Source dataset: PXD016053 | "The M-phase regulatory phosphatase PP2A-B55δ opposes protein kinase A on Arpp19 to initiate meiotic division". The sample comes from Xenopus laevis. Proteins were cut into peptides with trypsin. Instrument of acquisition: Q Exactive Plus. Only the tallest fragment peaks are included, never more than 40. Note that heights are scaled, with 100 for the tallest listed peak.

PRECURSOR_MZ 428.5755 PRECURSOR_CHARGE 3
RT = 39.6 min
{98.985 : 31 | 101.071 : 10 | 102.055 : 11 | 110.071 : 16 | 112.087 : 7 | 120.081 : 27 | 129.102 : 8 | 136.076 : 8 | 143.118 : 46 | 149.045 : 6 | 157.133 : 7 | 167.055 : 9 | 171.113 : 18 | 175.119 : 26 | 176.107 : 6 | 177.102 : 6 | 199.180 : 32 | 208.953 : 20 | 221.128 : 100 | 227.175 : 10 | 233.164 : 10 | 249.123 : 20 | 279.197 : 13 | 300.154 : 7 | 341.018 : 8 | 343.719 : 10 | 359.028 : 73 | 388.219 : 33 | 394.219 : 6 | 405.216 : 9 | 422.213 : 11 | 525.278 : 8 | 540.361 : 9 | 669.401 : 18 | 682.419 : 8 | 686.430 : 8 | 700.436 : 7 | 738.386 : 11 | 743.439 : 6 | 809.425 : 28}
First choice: TFIIANVHPGSK (confidence 90%)
Mods: none; Calculated mass: 1282.7034 Da; Precursor mass error: +1.0 ppm; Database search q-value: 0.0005; Precursor neutral mass: 1282.705 Da
Peak labels:
* 110.071 = imm. H
* 120.081 = imm. F
* 129.102 = y1-H2O
* 221.128 = a2
* 249.123 = b2
* 388.219 = y4
* 405.216 = y8^2
* 422.213 = int. ANVH
* 525.278 = y5
* 738.386 = y7
* 809.425 = y8